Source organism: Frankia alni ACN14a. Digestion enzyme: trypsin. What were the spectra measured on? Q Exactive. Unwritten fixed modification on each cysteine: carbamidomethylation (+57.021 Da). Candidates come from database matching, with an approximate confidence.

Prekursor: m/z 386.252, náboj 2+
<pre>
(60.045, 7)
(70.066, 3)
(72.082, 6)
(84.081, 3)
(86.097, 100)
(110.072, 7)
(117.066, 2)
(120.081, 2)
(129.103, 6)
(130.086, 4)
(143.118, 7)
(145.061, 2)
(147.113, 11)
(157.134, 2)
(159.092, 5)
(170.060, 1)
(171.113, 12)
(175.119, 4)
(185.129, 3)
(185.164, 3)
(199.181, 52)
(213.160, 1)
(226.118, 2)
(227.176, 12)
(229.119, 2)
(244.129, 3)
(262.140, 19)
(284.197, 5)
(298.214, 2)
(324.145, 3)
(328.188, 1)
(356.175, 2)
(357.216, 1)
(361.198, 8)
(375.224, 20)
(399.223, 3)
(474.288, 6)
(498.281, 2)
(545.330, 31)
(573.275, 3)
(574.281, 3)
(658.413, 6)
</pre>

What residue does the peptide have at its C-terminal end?
That is lysine (K).

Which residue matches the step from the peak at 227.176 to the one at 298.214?
The separation is 71.038, consistent with alanine (A) at residue mass 71.037.

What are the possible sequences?
LLAVLDK, probability 0.99

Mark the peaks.
mz,ion
72.082,imm(V)
84.081,imm(K-NH3)
86.097,imm(L/I)
129.103,y1-H2O
130.086,y1-NH3
143.118,internal-AV-CO
147.113,y1
157.134,internal-LA-CO
171.113,internal-AV
185.129,internal-LA
185.164,internal-VL-CO
199.181,a2
213.160,internal-VL
227.176,b2
229.119,internal-LD
244.129,y2-H2O
262.140,y2
284.197,internal-LAV
298.214,b3
328.188,internal-VLD
357.216,y3-H2O
375.224,y3
399.223,internal-AVLD
474.288,y4
545.330,y5
658.413,y6

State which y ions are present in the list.
y1, y2, y3, y4, y5 and y6.

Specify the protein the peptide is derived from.
MutT/nudix family protein (FRAAL1399, Q0RQW5), residues 201 to 207.

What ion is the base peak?
At m/z 86.097: imm(L/I), corresponding to the immonium ion of leucine or isoleucine.

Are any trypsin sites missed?
None were missed.